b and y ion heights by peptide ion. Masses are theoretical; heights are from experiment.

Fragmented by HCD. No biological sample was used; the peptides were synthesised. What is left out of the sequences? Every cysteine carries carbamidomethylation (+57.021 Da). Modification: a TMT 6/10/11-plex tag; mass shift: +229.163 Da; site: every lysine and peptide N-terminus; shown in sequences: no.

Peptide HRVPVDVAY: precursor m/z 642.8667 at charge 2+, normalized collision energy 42
<182.0812, 2099> = y(1)+
<253.1183, 500> = y(2)+
<360.2293, 700> = b(4)++
<367.2291, 600> = b(1)+
<409.7635, 800> = b(5)++
<467.2770, 9999> = b(6)++
<516.8112, 400> = b(7)++
<523.3303, 1000> = b(2)+
<552.3298, 100> = b(8)++
<622.3986, 400> = b(3)+
<762.4033, 100> = y(7)+
<818.5198, 200> = b(5)+
<933.5468, 2400> = b(6)+
<1032.6152, 100> = b(7)+

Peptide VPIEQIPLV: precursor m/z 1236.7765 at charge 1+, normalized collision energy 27
<328.2231, 300> = y(3)+
<329.2386, 1700> = b(1)+
<441.3072, 100> = y(4)+
<539.3754, 500> = b(3)+
<668.4180, 1100> = b(4)+
<796.4766, 3798> = b(5)+
<908.5452, 1100> = y(8)+
<909.5607, 9999> = b(6)+
<1006.6135, 200> = b(7)+
<1119.6975, 600> = b(8)+

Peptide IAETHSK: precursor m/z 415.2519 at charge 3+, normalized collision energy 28
<300.6870, 3200> = y(3)++
<343.2543, 500> = b(1)+
<351.2108, 3601> = y(4)++
<376.2757, 2800> = y(1)+
<391.2239, 2400> = b(5)++
<414.2914, 800> = b(2)+
<434.7399, 1300> = b(6)++
<451.2507, 800> = y(6)++
<463.3078, 9999> = y(2)+
<543.3340, 4499> = b(3)+
<600.3667, 1300> = y(3)+
<644.3817, 4699> = b(4)+

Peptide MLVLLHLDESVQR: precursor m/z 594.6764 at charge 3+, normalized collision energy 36
<175.1190, 1400> = y(1)+
<303.1775, 300> = y(2)+
<361.2107, 900> = b(1)+
<402.2459, 300> = y(3)+
<468.7987, 2500> = b(6)++
<474.2948, 2500> = b(2)+
<489.2780, 1899> = y(4)+
<492.2489, 4299> = y(8)++
<525.3408, 500> = b(7)++
<548.7909, 300> = y(9)++
<573.3632, 7001> = b(3)+
<582.8542, 1300> = b(8)++
<605.3329, 100> = y(10)++
<618.3206, 3701> = y(5)+
<647.3755, 500> = b(9)++
<686.4473, 9999> = b(4)+
<690.8915, 400> = b(10)++
<733.3475, 6699> = y(6)+
<799.5313, 7099> = b(5)+
<846.4316, 6498> = y(7)+
<983.4905, 1800> = y(8)+
<1096.5746, 300> = y(9)+
<1209.6586, 100> = y(10)+